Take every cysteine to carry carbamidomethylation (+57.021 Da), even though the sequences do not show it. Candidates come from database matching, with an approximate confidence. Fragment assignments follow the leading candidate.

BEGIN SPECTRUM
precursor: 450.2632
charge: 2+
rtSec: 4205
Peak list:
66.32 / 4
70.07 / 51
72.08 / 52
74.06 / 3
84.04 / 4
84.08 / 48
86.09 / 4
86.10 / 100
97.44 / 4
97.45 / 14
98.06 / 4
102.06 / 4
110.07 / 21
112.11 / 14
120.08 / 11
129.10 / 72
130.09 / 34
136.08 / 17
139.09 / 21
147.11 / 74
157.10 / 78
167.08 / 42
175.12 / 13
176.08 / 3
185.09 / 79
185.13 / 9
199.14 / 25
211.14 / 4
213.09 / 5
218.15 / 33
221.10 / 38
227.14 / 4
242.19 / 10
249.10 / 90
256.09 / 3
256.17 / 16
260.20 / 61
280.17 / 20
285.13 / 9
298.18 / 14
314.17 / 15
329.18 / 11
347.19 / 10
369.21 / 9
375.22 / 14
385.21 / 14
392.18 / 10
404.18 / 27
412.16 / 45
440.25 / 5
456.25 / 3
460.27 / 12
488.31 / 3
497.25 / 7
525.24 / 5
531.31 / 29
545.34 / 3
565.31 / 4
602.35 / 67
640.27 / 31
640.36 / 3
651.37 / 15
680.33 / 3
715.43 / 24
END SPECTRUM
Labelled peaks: 147.11 (y(1) +K); 218.15 (y(2) +A); 347.19 (y(3) +E); 460.27 (y(4) +L); 531.31 (y(5) +A); 602.35 (y(6) +A); 715.43 (y(7) +I); 98.06 (b(1) +(+26)-A); 185.09 (b(2) +S); 298.18 (b(3) +I); 369.21 (b(4) +A); 440.25 (b(5) +A); 129.10 (y(1)-H2O); 130.09 (y(1)-NH3); 329.18 (y(3)-H2O); 167.08 (b(2)-H2O); 280.17 (b(3)-H2O); 70.07 (a(1)); 157.10 (a(2)); 185.13 (internal-IA); 256.17 (internal-IAA); 314.17 (internal-ALE); 385.21 (internal-AALE); 84.04 (imm. E-H2O); 84.08 (imm. K-NH3); 86.10 (imm. L/I); 102.06 (imm. E)
Match: (+26)-ASIAALEAK
Confidence: 0.85
Monoisotopic mass: 898.5124 Da
Backbone bonds with an ion: 8 of 8
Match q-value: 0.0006
Protein match: Myosin-9 (Myh9, Q8VDD5)
Location: 1807-1815
Taxon: Mus musculus
Neutral mass: 898.512 Da
Residues the ladder does not order: none

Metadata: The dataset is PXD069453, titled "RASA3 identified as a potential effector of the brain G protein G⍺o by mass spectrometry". Source organism: Mus musculus. Sample conditions: material: whole brain lysate immunoprecipitate; treatment: anti-Gαo IP, GTPγS; dose: 100 µM nucleotide; extract: gel plug in-gel tryptic digest. Protein digestion was performed with trypsin. Data were collected with HCD fragmentation on Q Exactive Plus.